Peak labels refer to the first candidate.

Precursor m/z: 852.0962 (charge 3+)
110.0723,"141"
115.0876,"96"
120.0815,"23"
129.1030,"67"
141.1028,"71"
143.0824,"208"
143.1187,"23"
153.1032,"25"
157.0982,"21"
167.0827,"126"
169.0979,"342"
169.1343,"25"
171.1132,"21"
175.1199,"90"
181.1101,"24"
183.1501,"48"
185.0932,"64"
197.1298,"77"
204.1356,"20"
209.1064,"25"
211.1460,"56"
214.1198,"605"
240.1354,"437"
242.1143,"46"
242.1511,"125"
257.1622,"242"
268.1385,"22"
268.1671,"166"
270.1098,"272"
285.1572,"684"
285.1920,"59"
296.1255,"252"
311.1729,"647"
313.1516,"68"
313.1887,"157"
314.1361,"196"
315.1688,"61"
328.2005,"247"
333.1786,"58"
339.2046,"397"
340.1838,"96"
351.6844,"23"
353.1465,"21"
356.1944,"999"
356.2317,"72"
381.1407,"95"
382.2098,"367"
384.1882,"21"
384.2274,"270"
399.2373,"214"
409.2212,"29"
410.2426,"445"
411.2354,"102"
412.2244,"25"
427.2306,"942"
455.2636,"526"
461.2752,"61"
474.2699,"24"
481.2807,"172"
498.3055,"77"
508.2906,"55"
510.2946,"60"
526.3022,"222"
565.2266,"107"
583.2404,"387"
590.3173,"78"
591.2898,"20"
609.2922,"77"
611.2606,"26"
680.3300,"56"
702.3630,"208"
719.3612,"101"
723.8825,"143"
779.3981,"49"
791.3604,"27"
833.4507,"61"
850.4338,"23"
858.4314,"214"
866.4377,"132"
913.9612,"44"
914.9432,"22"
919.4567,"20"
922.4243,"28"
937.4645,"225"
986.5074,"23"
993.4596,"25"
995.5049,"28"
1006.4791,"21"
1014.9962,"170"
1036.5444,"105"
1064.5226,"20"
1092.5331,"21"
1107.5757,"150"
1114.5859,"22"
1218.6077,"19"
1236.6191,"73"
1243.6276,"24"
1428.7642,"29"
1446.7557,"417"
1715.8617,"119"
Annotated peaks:
mz,ion
204.1356,y2
333.1786,y3
461.2752,y4
590.3173,y5
719.3612,y6
866.4377,y7
937.4645,y8
1036.5444,y9
1107.5757,y10
1236.6191,y11
1446.7557,y13
723.8825,y13++
1715.8617,y16
858.4314,y16++
1014.9962,y19++
1064.5226,y20++
143.0824,b2
214.1198,b3
285.1572,b4
356.1944,b5
427.2306,b6
526.3022,b7
129.1030,y1-H2O
315.1688,y3-H2O
919.4567,y8-H2O
1218.6077,y11-H2O
1006.4791,y19-NH3++
409.2212,b6-H2O
508.2906,b7-H2O
115.0876,a2
257.1622,a4
328.2005,a5
399.2373,a6
498.3055,a7
143.1187,int(AV-CO)
157.0982,int(PS-CO)
167.0827,int(PS-H2O)
169.1343,int(VP-CO)
171.1132,int(AV)
183.1501,int(PL-CO)
185.0932,int(PS)
197.1298,int(VP)
211.1460,int(PL)
242.1511,int(AAV)
268.1671,int(AVP)
270.1098,int(PGD)
296.1255,int(PSE-H2O)
313.1887,int(AAAV)
314.1361,int(PSE)
339.2046,int(AAVP)
510.2946,int(PLEAV)
583.2404,int(PSEPGD)
609.2922,int(PGDPLE)
120.0815,immonium F
Proposed peptides:
  AAAAAAVPSEPGDPLEAVAFEEKEGK: confident, 99%
Formula: C112H176N28O40
Calculated mass: 2553.2599 Da
Protein: Tyrosine 3-monooxygenase (TH, P07101)
Taxon: Homo sapiens
Residues the ladder does not order: P8-E10, P11-D13, P14-L15, G25-K26

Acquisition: Species sampled: Homo sapiens. The data were collected using HCD fragmentation.